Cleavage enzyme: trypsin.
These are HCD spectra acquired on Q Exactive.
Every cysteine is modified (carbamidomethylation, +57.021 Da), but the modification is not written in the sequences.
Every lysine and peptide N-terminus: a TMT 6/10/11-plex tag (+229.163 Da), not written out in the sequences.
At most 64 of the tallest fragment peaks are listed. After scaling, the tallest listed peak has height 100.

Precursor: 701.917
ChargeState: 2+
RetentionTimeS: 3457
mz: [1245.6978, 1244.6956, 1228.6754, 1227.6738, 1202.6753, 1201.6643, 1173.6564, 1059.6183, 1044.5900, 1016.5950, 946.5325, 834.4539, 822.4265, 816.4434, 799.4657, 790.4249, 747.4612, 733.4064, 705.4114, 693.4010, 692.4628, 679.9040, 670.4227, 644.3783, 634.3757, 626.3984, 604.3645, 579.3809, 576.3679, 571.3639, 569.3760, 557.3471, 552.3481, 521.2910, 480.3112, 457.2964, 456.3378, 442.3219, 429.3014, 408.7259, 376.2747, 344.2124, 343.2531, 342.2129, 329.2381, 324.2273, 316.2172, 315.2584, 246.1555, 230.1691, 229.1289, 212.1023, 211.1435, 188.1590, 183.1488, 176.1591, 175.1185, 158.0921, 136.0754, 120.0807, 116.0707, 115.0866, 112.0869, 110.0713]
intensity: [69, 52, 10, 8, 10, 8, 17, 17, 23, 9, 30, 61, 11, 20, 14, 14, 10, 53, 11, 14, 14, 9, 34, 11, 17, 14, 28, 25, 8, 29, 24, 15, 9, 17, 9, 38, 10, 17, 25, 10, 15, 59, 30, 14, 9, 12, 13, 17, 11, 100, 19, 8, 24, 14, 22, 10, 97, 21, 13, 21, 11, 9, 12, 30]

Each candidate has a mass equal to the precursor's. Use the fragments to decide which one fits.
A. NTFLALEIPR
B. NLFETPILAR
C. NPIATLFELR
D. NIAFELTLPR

Select B (NLFETPILAR).

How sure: firm, 99%
Annotation:
* 112.0869 = immonium R-NH3
* 120.0807 = immonium F
* 158.0921 = y1-NH3
* 175.1185 = y1
* 183.1488 = internal-PI-CO
* 211.1435 = internal-PI
* 229.1289 = y2-NH3
* 230.1691 = tag ion
* 246.1555 = y2
* 316.2172 = a1
* 324.2273 = internal-PIL
* 342.2129 = y3-NH3
* 344.2124 = b1
* 429.3014 = a2
* 457.2964 = b2
* 552.3481 = y5-NH3
* 569.3760 = y5
* 576.3679 = a3
* 604.3645 = b3
* 670.4227 = y6
* 693.4010 = prec-NH3²⁺
* 705.4114 = a4
* 733.4064 = b4
* 799.4657 = y7
* 816.4434 = b5-H2O
* 834.4539 = b5
* 946.5325 = y8
* 1016.5950 = a7
* 1044.5900 = b7
* 1059.6183 = y9